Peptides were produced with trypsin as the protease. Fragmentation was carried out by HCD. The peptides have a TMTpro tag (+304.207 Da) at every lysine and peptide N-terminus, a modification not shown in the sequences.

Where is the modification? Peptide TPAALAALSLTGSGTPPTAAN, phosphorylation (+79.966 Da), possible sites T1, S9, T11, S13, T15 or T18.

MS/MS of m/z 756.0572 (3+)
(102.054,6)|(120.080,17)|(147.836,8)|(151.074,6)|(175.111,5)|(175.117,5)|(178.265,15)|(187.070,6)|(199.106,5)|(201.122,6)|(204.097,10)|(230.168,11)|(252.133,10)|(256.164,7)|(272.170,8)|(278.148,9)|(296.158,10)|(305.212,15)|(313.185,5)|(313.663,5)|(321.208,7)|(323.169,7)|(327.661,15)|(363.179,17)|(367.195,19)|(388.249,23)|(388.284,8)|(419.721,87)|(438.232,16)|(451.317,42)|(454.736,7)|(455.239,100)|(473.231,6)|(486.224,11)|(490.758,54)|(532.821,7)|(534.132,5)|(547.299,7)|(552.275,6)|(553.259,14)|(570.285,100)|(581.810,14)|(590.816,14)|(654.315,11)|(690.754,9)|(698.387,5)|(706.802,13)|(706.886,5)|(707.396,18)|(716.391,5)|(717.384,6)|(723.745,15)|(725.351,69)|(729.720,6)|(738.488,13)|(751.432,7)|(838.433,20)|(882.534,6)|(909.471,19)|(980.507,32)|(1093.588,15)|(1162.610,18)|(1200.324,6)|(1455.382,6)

The answer is T1, corresponding to T[Phospho]PAALAALSLTGSGTPPTAAN. Putting the modification on T1 matches b4+ at 725.351, b5+ at 838.433 and b7+ at 980.507; putting it on S9 does not. ion(s): b4+ at 725.351, b5+ at 838.433 and b7+ at 980.507 | fits: T1 | does not fit: T11. Take b4+ at 725.351, b5+ at 838.433 and b7+ at 980.507: this evidence fits T1 and not S13.

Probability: 0.99
Annotated peaks:
  570.285 y6+
  725.351 b4+
  980.507 b7+
  838.433 b5+
  909.471 b6+
  367.195 int PPTA
  1162.610 b9-H2O+
  438.232 int PPTAA
  1093.588 b8+
  305.212 cleaved tag
  553.259 y6-NH3+
  486.224 b1+
  654.315 b3+
  204.097 y2+
  296.158 int TPP
  278.148 int TPP-H2O
  256.164 int AAL
  552.275 y6-H2O+
  187.070 y2-NH3+
  473.231 y5+
  882.534 b7-H3PO4+